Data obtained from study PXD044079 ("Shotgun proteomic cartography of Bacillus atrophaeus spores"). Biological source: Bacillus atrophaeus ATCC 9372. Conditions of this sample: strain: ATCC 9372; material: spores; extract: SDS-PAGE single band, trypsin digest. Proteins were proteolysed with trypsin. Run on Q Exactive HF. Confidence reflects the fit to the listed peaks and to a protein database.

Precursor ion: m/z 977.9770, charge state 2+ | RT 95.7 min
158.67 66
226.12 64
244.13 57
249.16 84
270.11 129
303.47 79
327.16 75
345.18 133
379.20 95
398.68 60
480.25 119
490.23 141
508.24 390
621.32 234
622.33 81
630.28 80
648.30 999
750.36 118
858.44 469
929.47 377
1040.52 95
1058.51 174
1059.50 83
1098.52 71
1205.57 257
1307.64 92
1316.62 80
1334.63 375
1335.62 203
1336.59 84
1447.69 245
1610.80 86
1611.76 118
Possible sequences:
1. TDKYIEFEAPLPGDMTK (99%)
Modified residues: none | Calculated mass: 1953.9394 Da | Precursor error: +0.0 ppm | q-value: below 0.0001 | Neutral mass: 1953.939 Da
Annotated peaks:
244.13 internal-DK
270.11 internal-PGD
327.16 b3-H2O
345.18 b3
379.20 y3
480.25 a4
490.23 b4-H2O
508.24 b4
621.32 b5
630.28 y6-H2O
648.30 y6
750.36 b6
858.44 y8
929.47 y9
1040.52 y10-H2O
1058.51 y10
1205.57 y11
1307.64 b11
1316.62 y12-H2O
1334.63 y12
1447.69 y13
1610.80 y14